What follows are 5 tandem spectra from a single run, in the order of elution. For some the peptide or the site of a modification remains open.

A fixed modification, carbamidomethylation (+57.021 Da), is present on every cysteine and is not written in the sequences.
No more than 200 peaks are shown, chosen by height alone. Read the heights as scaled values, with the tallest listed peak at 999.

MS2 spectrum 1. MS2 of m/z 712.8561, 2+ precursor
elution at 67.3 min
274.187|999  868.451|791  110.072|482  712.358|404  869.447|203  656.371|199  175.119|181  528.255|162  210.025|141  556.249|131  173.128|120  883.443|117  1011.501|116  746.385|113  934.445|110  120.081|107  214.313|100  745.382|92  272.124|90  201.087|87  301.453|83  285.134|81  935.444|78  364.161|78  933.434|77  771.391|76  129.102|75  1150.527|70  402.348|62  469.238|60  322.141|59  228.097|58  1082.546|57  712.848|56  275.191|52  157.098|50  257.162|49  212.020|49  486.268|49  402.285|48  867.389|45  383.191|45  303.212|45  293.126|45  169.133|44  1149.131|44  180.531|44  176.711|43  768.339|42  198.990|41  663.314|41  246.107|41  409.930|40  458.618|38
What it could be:
#1 EAAFHPDVAPDVR at M+1 - 0.99
Explained intensity: 61%
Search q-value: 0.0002
Precursor neutral mass: 1423.698 Da (M+1 peak)
Ion assignments: 274.187 [y_2], 868.451 [y_8], 110.072 [Imm-H], 869.447 [y_8+i], 656.371 [y_6], 175.119 [y_1], 528.255 [a_5], 556.249 [b_5], 120.081 [Imm-F], 272.124 [b_3], 201.087 [b_2], 285.134 [int(FH)], 771.391 [y_7], 1150.527 [b_11], 469.238 [y_4-NH3], 275.191 [y_2+i], 257.162 [y_2-NH3], 486.268 [y_4], 867.389 [b_8], 383.191 [int(PDVA)], 768.339 [b_7]

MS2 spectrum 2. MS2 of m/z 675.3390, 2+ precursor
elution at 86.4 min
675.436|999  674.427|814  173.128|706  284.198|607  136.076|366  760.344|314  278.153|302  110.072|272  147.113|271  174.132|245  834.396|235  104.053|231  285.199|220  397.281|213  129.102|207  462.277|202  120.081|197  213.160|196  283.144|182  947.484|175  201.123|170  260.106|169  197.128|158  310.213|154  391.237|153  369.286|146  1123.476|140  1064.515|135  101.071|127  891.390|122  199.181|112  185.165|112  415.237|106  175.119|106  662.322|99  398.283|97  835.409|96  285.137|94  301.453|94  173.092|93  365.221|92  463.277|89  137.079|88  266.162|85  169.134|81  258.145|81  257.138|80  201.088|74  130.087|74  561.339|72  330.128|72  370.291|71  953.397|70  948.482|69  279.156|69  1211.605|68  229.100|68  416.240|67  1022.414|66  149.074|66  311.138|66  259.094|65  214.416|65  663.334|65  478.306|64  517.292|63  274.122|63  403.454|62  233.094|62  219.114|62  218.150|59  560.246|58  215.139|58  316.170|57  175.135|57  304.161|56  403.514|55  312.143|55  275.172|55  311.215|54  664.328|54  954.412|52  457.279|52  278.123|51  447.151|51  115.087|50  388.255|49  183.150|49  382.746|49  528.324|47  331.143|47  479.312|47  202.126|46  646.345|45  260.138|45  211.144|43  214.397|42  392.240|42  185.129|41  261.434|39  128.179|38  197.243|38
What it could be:
#1 AAMQLGMEELQK at M+1 - 0.99
Explained intensity: 16%
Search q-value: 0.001
From protein: Golgin A2 (GOLGA2, A0A0B8S078)
Location: 336-347
Precursor neutral mass: 1348.663 Da (M+1 peak)
Ion assignments: 760.344 [y_6-NH3], 147.113 [y_1], 834.396 [y_7], 104.053 [Imm-M], 129.102 [y_1-H2O], 947.484 [y_8], 101.071 [Imm-Q], 258.145 [y_2-NH3], 130.087 [y_1-NH3], 948.482 [y_8+i], 517.292 [y_4], 274.122 [b_3], 275.172 [y_2], 115.087 [a_2], 388.255 [y_3], 646.345 [y_5]

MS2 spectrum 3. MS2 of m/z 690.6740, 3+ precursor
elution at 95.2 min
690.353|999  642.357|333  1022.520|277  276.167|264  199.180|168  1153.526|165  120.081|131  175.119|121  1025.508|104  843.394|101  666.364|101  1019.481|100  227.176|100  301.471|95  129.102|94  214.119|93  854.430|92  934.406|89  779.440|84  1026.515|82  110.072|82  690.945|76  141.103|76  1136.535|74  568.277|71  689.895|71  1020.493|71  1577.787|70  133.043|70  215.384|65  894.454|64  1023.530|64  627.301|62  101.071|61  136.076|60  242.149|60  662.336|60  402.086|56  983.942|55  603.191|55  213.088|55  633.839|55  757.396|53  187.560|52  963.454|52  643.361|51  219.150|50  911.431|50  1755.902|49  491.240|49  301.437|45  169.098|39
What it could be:
#1 RAPAACFCLPAPDPEAVAR at M+1 - 0.90
Explained intensity: 25%
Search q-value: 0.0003
Precursor neutral mass: 2069.000 Da (M+1 peak)
Ion assignments: 642.357 [y_6], 1022.520 [y_10], 120.081 [Imm-F], 175.119 [y_1], 854.430 [y_8], 934.406 [b_8], 133.043 [Imm-C(cam)], 1023.530 [y_10+i], 627.301 [b_6], 242.149 [int(AVA)], 757.396 [y_7], 643.361 [y_6+i]

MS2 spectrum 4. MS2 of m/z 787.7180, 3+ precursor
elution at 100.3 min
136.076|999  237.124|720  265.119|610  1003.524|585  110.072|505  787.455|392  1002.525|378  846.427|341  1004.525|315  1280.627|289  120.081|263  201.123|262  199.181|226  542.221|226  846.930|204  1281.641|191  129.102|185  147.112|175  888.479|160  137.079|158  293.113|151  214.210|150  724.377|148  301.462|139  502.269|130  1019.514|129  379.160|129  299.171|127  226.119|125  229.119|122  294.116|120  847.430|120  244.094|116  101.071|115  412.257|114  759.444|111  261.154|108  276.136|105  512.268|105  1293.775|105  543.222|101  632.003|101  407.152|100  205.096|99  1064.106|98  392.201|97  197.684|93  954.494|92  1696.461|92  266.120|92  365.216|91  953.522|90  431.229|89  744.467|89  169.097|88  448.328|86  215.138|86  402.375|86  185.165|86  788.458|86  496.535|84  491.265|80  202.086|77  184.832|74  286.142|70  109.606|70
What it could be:
#1 TYFGAEPQSVNFMEASGQIRK at M+1 - 0.90
Explained intensity: 42%
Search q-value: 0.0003
Precursor neutral mass: 2360.132 Da (M+1 peak)
Ion assignments: 136.076 [Imm-Y], 237.124 [a_2], 265.119 [b_2], 846.427 [y_15²⁺], 1280.627 [y_11], 120.081 [Imm-F], 846.930 [y_15²⁺+i], 1281.641 [y_11+i], 129.102 [y_1-H2O], 147.112 [y_1], 888.479 [y_8], 137.079 [Imm-Y+i], 1019.514 [y_9], 299.171 [int(GQI)], 847.430 [y_15²⁺+2i], 101.071 [Imm-Q], 759.444 [y_7], 266.120 [b_2+i]

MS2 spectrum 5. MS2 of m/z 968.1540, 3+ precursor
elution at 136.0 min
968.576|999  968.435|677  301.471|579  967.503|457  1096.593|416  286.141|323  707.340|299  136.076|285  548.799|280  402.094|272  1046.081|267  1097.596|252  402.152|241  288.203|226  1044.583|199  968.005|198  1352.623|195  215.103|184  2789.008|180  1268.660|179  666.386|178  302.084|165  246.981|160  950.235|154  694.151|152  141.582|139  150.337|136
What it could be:
#1 DVALSSETELALTGNMATPPETEVTPVK at M+2 - 0.60
Precursor neutral mass: 2901.440 Da (M+2 peak)
Ion assignments: 1096.593 [y_10], 286.141 [b_3], 548.799 [y_10²⁺], 1097.596 [y_10+i], 215.103 [b_2]

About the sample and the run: The sample was taken from Sus scrofa domesticus. Peptides were generated by digestion with trypsin. Instrument: Q Exactive HF; fragmentation: HCD.